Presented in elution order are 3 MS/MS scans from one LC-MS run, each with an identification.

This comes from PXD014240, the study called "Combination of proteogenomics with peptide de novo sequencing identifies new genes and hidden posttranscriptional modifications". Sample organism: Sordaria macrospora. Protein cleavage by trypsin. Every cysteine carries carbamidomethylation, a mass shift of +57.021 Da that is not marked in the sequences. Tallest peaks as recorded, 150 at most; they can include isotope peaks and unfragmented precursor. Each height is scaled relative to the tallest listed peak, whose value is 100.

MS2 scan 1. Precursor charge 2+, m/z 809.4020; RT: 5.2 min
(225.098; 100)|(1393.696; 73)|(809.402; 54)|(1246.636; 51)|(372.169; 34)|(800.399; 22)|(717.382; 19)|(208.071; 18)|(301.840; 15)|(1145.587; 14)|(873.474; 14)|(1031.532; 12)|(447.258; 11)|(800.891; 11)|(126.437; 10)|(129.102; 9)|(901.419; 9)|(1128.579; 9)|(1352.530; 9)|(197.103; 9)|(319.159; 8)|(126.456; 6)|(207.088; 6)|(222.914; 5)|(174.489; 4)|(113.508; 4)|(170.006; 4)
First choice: SHFTNGTGVNGVKGDK
Match confidence: 0.99
Calculated monoisotopic mass: 1616.7907 Da
Backbone bonds with an ion: 8 of 15
Order not fixed by the main ion series: S1-H2, G6-T7, G8-V9, N10-V12, G14-K16
What each peak is:
  129.102 y1-H2O
  197.103 a2
  207.088 b2-H2O
  225.098 b2
  319.159 y3
  372.169 b3
  447.258 y4
  717.382 y7
  800.399 p-H2O(2+)
  800.891 p-NH3(2+)
  809.402 p(2+)
  873.474 y9
  901.419 b9
  1031.532 y11
  1128.579 y12-NH3
  1145.587 y12
  1246.636 y13
  1393.696 y14

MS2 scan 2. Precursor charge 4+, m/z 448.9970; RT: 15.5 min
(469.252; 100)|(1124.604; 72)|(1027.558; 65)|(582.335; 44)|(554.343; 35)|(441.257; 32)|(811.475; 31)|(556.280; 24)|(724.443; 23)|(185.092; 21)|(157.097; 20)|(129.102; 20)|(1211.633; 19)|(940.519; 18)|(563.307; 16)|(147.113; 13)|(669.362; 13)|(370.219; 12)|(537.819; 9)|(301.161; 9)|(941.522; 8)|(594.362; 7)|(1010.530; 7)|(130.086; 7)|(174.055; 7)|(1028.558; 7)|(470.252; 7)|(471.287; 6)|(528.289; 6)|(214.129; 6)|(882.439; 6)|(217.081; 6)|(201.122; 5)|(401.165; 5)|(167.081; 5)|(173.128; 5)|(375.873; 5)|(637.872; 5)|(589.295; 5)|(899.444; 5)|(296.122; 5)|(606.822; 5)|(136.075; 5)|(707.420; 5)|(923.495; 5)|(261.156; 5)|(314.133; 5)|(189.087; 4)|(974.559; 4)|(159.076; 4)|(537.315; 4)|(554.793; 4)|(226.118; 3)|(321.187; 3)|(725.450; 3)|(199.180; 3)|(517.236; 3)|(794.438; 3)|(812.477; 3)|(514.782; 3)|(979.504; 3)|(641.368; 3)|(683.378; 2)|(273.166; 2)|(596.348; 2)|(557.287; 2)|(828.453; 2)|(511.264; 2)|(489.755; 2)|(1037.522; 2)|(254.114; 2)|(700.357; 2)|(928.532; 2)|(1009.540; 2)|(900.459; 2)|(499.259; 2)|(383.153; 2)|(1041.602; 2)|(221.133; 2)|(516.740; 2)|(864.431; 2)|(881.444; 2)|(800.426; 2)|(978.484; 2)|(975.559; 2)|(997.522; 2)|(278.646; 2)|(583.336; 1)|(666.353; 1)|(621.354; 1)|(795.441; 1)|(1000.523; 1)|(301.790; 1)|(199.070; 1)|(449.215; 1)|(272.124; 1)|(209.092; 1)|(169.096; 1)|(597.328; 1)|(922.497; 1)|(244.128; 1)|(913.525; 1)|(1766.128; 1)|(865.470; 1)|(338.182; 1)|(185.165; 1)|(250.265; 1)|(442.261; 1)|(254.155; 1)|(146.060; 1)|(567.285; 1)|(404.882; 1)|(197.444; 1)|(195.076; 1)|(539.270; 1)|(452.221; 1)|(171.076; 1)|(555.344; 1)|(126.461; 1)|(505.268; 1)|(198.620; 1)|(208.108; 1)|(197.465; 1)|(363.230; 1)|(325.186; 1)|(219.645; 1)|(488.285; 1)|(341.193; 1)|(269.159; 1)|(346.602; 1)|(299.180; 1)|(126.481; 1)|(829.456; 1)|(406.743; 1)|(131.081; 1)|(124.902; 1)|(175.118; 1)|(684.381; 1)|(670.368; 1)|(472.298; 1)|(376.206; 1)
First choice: GRSPAISPSESPRPLNK
Match confidence: 0.99
Calculated monoisotopic mass: 1791.9591 Da
Backbone bonds with an ion: 12 of 16
Order not fixed by the main ion series: G1-R2, P4-A5, P12-R13, P14-L15
What each peak is:
  129.102 y1-H2O
  130.086 y1-NH3
  131.081 y2(2+)
  147.113 y1
  157.097 int SP-CO
  167.081 int SP-H2O
  169.096 int PA
  173.128 int IS-CO
  185.092 int SP
  189.087 int SE-CO
  199.070 int SE-H2O
  201.122 int IS
  214.129 b2
  217.081 int SE
  244.128 y2-NH3
  254.114 int SPS-H2O
  261.156 y2
  272.124 int SPS
  273.166 a3
  296.122 int PSE-H2O
  301.161 b3
  314.133 int PSE
  325.186 int PLN
  341.193 int RSP
  401.165 int SPSE
  441.257 a5
  442.261 a5 isotope
  452.221 b5-NH3
  469.252 b5
  470.252 b5 isotope
  471.287 y4
  505.268 y9-H2O(2+)
  554.343 a6
  555.344 a6 isotope
  582.335 b6
  583.336 b6 isotope
  641.368 a7
  669.362 b7
  670.368 b7 isotope
  707.420 y6-NH3
  724.443 y6
  725.450 y6 isotope
  811.475 y7
  812.477 y7 isotope
  923.495 y8-NH3
  940.519 y8
  941.522 y8 isotope
  1009.540 y9-H2O
  1010.530 y9-NH3
  1027.558 y9
  1028.558 y9 isotope
  1124.604 y10
  1211.633 y11

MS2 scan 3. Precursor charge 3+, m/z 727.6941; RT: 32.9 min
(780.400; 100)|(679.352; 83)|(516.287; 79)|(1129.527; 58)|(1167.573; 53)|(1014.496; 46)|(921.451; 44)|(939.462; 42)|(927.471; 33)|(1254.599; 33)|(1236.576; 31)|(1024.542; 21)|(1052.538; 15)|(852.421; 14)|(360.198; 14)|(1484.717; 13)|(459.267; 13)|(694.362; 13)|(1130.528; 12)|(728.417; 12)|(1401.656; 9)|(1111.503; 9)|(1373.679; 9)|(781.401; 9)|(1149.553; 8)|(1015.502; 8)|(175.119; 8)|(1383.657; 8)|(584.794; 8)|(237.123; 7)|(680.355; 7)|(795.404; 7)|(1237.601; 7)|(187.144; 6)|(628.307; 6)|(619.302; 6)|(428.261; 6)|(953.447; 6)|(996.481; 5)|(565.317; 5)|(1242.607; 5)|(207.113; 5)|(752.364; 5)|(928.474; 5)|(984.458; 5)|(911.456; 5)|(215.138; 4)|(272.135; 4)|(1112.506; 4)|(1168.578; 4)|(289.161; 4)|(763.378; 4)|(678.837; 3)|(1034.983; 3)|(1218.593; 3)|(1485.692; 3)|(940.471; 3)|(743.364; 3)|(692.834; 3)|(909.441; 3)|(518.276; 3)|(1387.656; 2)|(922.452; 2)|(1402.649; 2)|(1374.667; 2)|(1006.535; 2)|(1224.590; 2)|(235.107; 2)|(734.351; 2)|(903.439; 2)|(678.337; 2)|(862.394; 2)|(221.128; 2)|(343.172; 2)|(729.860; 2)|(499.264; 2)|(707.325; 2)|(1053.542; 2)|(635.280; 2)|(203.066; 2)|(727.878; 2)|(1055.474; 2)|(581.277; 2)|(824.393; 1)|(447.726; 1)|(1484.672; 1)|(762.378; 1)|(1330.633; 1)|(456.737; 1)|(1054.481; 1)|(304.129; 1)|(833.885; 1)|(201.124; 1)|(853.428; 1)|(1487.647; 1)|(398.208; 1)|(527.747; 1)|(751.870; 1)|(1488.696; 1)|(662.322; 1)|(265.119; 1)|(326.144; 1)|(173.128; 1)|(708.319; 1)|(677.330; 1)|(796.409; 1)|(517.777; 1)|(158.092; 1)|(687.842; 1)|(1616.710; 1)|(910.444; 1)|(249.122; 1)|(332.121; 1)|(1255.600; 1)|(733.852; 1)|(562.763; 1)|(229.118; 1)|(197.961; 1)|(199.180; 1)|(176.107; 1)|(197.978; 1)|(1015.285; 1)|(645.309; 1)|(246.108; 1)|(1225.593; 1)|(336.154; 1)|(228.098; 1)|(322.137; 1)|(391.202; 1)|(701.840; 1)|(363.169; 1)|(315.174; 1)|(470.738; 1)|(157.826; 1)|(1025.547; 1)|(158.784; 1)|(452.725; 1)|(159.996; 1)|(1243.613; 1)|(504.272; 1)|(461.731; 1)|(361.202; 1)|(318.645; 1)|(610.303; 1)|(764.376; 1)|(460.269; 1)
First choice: LTGRHETGSIDSFTYGVANR
Match confidence: 0.99
Calculated monoisotopic mass: 2180.0610 Da
Backbone bonds with an ion: 17 of 19
Order not fixed by the main ion series: L1-T2, G3-R4
What each peak is:
  158.092 y1-NH3
  173.128 int SI-CO
  175.119 y1
  187.144 a2
  201.124 int SI
  203.066 int DS
  207.113 int SF-CO
  215.138 b2
  221.128 int FT-CO
  228.098 int TGS-H2O
  229.118 int ID
  235.107 int SF
  237.123 int TY-CO
  246.108 int TGS
  249.122 int FT
  265.119 int TY
  272.135 y2-NH3
  289.161 y2
  304.129 int TYG-H2O
  322.137 int TYG
  336.154 int SFT
  343.172 y3-NH3
  360.198 y3
  361.202 y3 isotope
  398.208 b7(2+)
  428.261 b4
  459.267 y4
  460.269 y4 isotope
  499.264 y5-NH3
  516.287 y5
  517.777 b10-H2O(2+)
  565.317 b5
  662.322 y6-NH3
  677.330 b6-NH3
  679.352 y6
  680.355 y6 isotope
  692.834 b13-NH3(2+)
  694.362 b6
  751.870 b14(2+)
  763.378 y7-NH3
  764.376 y7-NH3 isotope
  780.400 y7
  781.401 y7 isotope
  795.404 b7
  796.409 b7 isotope
  824.393 b15-H2O(2+)
  852.421 b8
  853.428 b8 isotope
  921.451 b9-H2O
  922.452 b9-H2O isotope
  927.471 y8
  928.474 y8 isotope
  939.462 b9
  940.471 b9 isotope
  996.481 y9-H2O
  1014.496 y9
  1015.502 y9 isotope
  1052.538 b10
  1053.542 b10 isotope
  1111.503 y10-H2O
  1112.506 y10-H2O isotope
  1129.527 y10
  1130.528 y10 isotope
  1149.553 b11-H2O
  1167.573 b11
  1168.578 b11 isotope
  1224.590 y11-H2O
  1225.593 y11-H2O isotope
  1242.607 y11
  1243.613 y11 isotope
  1254.599 b12
  1255.600 b12 isotope
  1383.657 b13-H2O
  1484.717 b14-H2O
  1485.692 b14-NH3